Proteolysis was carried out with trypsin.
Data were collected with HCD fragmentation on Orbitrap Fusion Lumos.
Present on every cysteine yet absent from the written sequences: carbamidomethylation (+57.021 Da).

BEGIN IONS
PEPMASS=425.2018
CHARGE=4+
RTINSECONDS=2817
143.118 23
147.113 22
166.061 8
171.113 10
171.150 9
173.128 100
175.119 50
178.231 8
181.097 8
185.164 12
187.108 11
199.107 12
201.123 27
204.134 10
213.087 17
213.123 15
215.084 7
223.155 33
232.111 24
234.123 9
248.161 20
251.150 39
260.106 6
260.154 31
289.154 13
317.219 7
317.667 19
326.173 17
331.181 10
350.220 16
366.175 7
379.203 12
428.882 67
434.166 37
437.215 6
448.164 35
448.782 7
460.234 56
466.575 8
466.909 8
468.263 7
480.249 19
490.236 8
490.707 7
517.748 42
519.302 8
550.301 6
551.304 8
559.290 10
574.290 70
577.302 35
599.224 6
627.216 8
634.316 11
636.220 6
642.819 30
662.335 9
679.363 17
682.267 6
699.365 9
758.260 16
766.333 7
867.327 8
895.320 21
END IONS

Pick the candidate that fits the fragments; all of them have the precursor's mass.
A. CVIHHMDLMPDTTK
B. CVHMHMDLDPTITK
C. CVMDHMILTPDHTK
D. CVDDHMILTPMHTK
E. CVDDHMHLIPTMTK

E, sequence CVDDHMHLIPTMTK. b and y ions matched in the spectrum: 3 for A, 3 for B, 3 for C, 6 for D and 12 for E.

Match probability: 99%
What each peak is: {"147.113": "y1", "248.161": "y2", "379.203": "y3", "480.249": "y4", "577.302": "y5", "289.154": "y5²⁺", "662.335": "y11²⁺", "260.106": "b2", "627.216": "b5", "758.260": "b6", "895.320": "b7", "448.164": "b7²⁺", "181.097": "y3-H2O²⁺", "559.290": "y5-H2O", "232.111": "a2", "599.224": "a5", "867.327": "a7"}